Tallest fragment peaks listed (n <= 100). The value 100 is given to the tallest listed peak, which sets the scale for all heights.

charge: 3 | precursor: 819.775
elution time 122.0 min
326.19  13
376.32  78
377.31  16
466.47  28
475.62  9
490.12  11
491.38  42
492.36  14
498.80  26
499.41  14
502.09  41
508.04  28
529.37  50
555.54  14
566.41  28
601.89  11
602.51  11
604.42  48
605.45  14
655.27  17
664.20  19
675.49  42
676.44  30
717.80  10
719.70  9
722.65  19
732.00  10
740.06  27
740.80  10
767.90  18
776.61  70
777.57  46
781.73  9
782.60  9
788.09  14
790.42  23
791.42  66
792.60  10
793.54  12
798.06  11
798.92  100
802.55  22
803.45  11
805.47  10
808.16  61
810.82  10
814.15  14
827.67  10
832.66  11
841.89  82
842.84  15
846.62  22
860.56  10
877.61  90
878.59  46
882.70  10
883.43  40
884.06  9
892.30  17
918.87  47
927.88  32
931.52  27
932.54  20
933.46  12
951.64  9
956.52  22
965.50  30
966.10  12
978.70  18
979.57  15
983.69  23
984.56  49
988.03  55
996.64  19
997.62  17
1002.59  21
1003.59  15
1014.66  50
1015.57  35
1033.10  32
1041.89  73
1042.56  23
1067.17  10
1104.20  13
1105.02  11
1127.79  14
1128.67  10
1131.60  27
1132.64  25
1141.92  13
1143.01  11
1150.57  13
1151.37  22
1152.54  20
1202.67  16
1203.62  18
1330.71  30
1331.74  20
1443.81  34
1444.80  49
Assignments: [(376.32, "y1"), (491.38, "y2"), (604.42, "y3"), (675.49, "y4"), (776.61, "y5"), (877.61, "y6"), (1014.66, "y7"), (508.04, "y7++"), (1127.79, "y8"), (664.20, "y10++"), (529.37, "b3"), (931.52, "b6"), (1002.59, "b7"), (1131.60, "b8"), (1202.67, "b9"), (601.89, "b9++"), (1330.71, "b10"), (1443.81, "b11"), (722.65, "b11++"), (841.89, "b13++"), (892.30, "b14++"), (927.88, "b15++"), (1041.89, "b17++"), (860.56, "y6-NH3"), (996.64, "y7-H2O"), (832.66, "b13-H2O++"), (814.15, "precursor-H2O+++"), (377.31, "y1 iso1"), (492.36, "y2 iso1"), (605.45, "y3 iso1"), (777.57, "y5 iso1"), (878.59, "y6 iso1"), (932.54, "b6 iso1"), (1003.59, "b7 iso1"), (1015.57, "y7 iso1"), (1128.67, "y8 iso1"), (1331.74, "b10 iso1")]
Proposed peptide: (+229.16)-ALDC(+57.02)ELAEAQLHTTAIDK(+229.16)
Confidence: high, 99%
Chemical formula: C100[13C]8H179N25[15N]2O35S
Calculated monoisotopic mass: 2456.2987 Da
Bonds covered: 13 of 17
From protein: E3 ubiquitin-protein ligase UBR1 (UBR1, Q8IWV7)
Observed mass: 2456.303 Da

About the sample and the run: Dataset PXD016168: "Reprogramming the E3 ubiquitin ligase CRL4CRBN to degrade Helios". This one is from Homo sapiens. Sample conditions: run type: fraction series; strain: Jurkat; material: cells; health: T-cell acute lymphoblastic leukemia cell line; time: 4 hours; tmt channels: vehicle (DMSO) x3, ALV1 1 µM, ALV2 1 µM; fraction: 22. Digestion enzyme: trypsin. MS instrument: Orbitrap Fusion Lumos | fragmentation: CID. Fragments were measured at unit resolution, so match them within 0.5 m/z.